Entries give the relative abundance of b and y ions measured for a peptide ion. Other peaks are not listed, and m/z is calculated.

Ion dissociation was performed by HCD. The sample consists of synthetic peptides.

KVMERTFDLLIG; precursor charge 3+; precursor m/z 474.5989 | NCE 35
• 189.1234 → 554 = y2
• 228.1707 → 44 = b2
• 302.2074 → 3 = y3
• 322.6811 → 3 = b5++
• 359.2112 → 11 = b3
• 373.2049 → 9 = b6++
• 446.7391 → 46 = b7++
• 488.2537 → 9 = b4
• 504.2526 → 999 = b8++
• 560.7946 → 956 = b9++
• 617.3367 → 203 = b10++
• 644.3549 → 22 = b5
• 677.3868 → 7 = y6
• 745.4025 → 10 = b6
• 892.4709 → 16 = b7
• 1007.4979 → 210 = b8
• 1120.5819 → 211 = b9
• 1233.6660 → 12 = b10

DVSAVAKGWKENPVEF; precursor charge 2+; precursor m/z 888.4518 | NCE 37
• 166.0863 → 132 = y1
• 215.1026 → 999 = b2
• 295.1288 → 81 = y2
• 302.1347 → 606 = b3
• 373.1718 → 724 = b4
• 394.1973 → 47 = y3
• 472.2402 → 344 = b5
• 491.2500 → 198 = y4
• 543.2773 → 95 = b6
• 586.3090 → 49 = b11++
• 605.2930 → 26 = y5
• 643.3304 → 87 = b12++
• 671.3723 → 28 = b7
• 691.8568 → 56 = b13++
• 728.3937 → 154 = b8
• 862.4305 → 89 = y7
• 914.4730 → 114 = b9
• 1042.5680 → 26 = b10
• 1048.5098 → 27 = y8
• 1105.5312 → 90 = y9
• 1171.6106 → 28 = b11
• 1233.6262 → 49 = y10
• 1285.6536 → 86 = b12
• 1304.6633 → 58 = y11

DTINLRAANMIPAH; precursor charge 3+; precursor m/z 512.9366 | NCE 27
• 156.0768 → 999 = y1
• 217.0819 → 165 = b2
• 324.1666 → 259 = y3
• 330.1660 → 38 = b3
• 437.2507 → 73 = y4
• 485.2592 → 161 = b9++
• 490.7584 → 49 = y9++
• 547.3004 → 82 = y10++
• 604.3218 → 329 = y11++
• 660.8639 → 263 = y12++

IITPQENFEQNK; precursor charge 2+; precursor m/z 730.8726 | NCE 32
• 147.1128 → 54 = y1
• 227.1754 → 735 = b2
• 261.1557 → 119 = y2
• 328.2231 → 179 = b3
• 389.2143 → 73 = y3
• 518.2569 → 99 = y4
• 518.7383 → 38 = y8++
• 567.2647 → 999 = y9++
• 617.7886 → 345 = y10++
• 665.3253 → 115 = y5
• 779.3682 → 158 = y6
• 908.4108 → 237 = y7
• 1036.4694 → 123 = y8
• 1133.5222 → 632 = y9
• 1234.5698 → 277 = y10
• 1347.6539 → 11 = y11

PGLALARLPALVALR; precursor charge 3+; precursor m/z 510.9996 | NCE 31
• 155.0815 → 221 = b2
• 175.1190 → 53 = y1
• 268.1656 → 134 = b3
• 339.2027 → 68 = b4
• 340.2161 → 33 = b7++
• 359.2401 → 48 = y3
• 370.2449 → 31 = y7++
• 458.3085 → 22 = y4
• 480.8031 → 50 = b10++
• 504.8375 → 30 = y9++
• 540.3560 → 137 = y10++
• 571.3926 → 28 = y5
• 596.8981 → 289 = y11++
• 632.4166 → 579 = y12++
• 688.9586 → 350 = y13++
• 717.4694 → 999 = y14++
• 739.4825 → 65 = y7

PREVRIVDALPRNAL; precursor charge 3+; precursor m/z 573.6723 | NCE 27
• 132.1019 → 294 = y1
• 203.1390 → 57 = y2
• 254.1611 → 67 = b2
• 319.6903 → 143 = b5++
• 383.2037 → 138 = b3
• 425.7665 → 53 = b7++
• 483.2800 → 999 = b8++
• 518.7985 → 74 = b9++
• 541.3218 → 117 = y10++
• 570.3358 → 252 = y5
• 575.3406 → 268 = b10++
• 668.9066 → 212 = y12++
• 683.4199 → 68 = y6
• 733.4279 → 127 = y13++
• 754.4570 → 543 = y7
• 794.4575 → 244 = b14++
• 869.4839 → 110 = y8
• 968.5524 → 48 = y9

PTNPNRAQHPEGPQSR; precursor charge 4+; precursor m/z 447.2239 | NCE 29
• 199.1077 → 150 = b2
• 244.1348 → 69 = y4++
• 262.1510 → 48 = y2
• 385.6932 → 999 = y7++
• 414.8707 → 116 = b11+++
• 440.2252 → 139 = b8++
• 487.2623 → 100 = y4
• 491.9150 → 246 = y13+++
• 508.7547 → 372 = b9++
• 529.9293 → 567 = y14+++
• 544.2838 → 413 = y5
• 563.6119 → 871 = y15+++
• 673.3264 → 156 = y6
• 737.3689 → 178 = y13++
• 770.3792 → 184 = y7
• 879.4431 → 149 = b8

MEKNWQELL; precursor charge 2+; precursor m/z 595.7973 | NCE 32
• 132.1019 → 999 = y1
• 245.1860 → 971 = y2
• 261.0904 → 426 = b2
• 473.7080 → 362 = b7++
• 503.2282 → 289 = b4
• 689.3076 → 241 = b5
• 817.3661 → 230 = b6
• 930.5043 → 328 = y7
• 946.4088 → 815 = b7

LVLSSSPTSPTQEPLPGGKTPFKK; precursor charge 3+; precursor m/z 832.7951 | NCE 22
• 147.1128 → 25 = y1
• 213.1598 → 824 = b2
• 326.2438 → 279 = b3
• 413.2758 → 171 = b4
• 480.2873 → 164 = y9++
• 500.3079 → 43 = b5
• 519.3289 → 29 = y4
• 585.3557 → 69 = y11++
• 587.3399 → 128 = b6
• 620.3766 → 21 = y5
• 684.3926 → 14 = b7
• 785.4404 → 19 = b8
• 812.9565 → 130 = y15++
• 856.4725 → 65 = y16++
• 872.4724 → 11 = b9
• 906.9963 → 40 = y17++
• 955.5227 → 999 = y18++
• 959.5673 → 74 = y9
• 999.0388 → 385 = y19++
• 1042.5548 → 391 = y20++
• 1086.0708 → 734 = y21++
• 1142.6128 → 736 = y22++
• 1169.7041 → 37 = y11
• 1192.1470 → 27 = y23++
• 1327.6740 → 13 = b13
• 1537.8108 → 9 = b15
• 1624.9058 → 12 = y15

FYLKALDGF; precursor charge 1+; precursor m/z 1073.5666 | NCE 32
• 311.1390 → 999 = b2
• 424.2231 → 235 = b3
• 552.3181 → 166 = b4
• 623.3552 → 655 = b5
• 650.3508 → 390 = y6
• 736.4392 → 274 = b6
• 763.4349 → 112 = y7
• 851.4662 → 218 = b7

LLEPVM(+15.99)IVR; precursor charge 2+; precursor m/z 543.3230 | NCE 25
• 175.1190 → 68 = y1
• 227.1754 → 689 = b2
• 267.6570 → 3 = y4++
• 274.1874 → 53 = y2
• 317.1913 → 43 = y5++
• 356.2180 → 247 = b3
• 365.7177 → 424 = y6++
• 387.2714 → 45 = y3
• 430.2390 → 146 = y7++
• 453.2708 → 2 = b4
• 486.7810 → 35 = y8++
• 534.3068 → 67 = y4
• 552.3392 → 5 = b5
• 633.3752 → 31 = y5
• 699.3746 → 3 = b6
• 730.4280 → 999 = y6
• 812.4586 → 3 = b7
• 859.4706 → 561 = y7
• 911.5270 → 4 = b8
• 972.5547 → 39 = y8

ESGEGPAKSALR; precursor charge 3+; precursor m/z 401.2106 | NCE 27
• 175.1190 → 53 = y1
• 180.1237 → 5 = y3++
• 217.0819 → 10 = b2
• 223.6397 → 5 = y4++
• 274.1034 → 21 = b3
• 287.6872 → 58 = y5++
• 288.2030 → 58 = y2
• 323.2057 → 15 = y6++
• 359.2401 → 81 = y3
• 371.7321 → 203 = y7++
• 400.2429 → 999 = y8++
• 446.2722 → 331 = y4
• 464.7642 → 112 = y9++
• 493.2749 → 567 = y10++
• 536.7909 → 180 = y11++
• 574.3671 → 104 = y5
• 645.4042 → 99 = y6
• 742.4570 → 26 = y7
• 799.4785 → 29 = y8

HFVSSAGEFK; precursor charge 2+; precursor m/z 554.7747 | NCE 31
• 147.1128 → 551 = y1
• 285.1346 → 999 = b2
• 294.1812 → 511 = y2
• 384.2030 → 137 = b3
• 471.2350 → 81 = b4
• 480.2453 → 145 = y4
• 629.3042 → 70 = b6
• 638.3144 → 107 = y6
• 686.3256 → 158 = b7
• 725.3464 → 406 = y7
• 815.3682 → 340 = b8
• 824.4149 → 838 = y8
• 962.4366 → 96 = b9
• 971.4833 → 612 = y9

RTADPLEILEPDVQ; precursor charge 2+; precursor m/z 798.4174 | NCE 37
• 147.0764 → 216 = y1
• 246.1448 → 154 = y2
• 258.1561 → 9 = b2
• 329.1932 → 20 = b3
• 361.1718 → 14 = y3
• 392.2034 → 37 = b7++
• 444.2201 → 999 = b4
• 448.7455 → 21 = b8++
• 458.2245 → 280 = y4
• 505.2875 → 8 = b9++
• 541.2729 → 30 = b5
• 587.2672 → 3 = y5
• 654.3569 → 60 = b6
• 783.3995 → 409 = b7
• 896.4836 → 215 = b8
• 1009.5677 → 119 = b9
• 1138.6102 → 342 = b10
• 1350.6899 → 146 = b12
• 1449.7584 → 6 = b13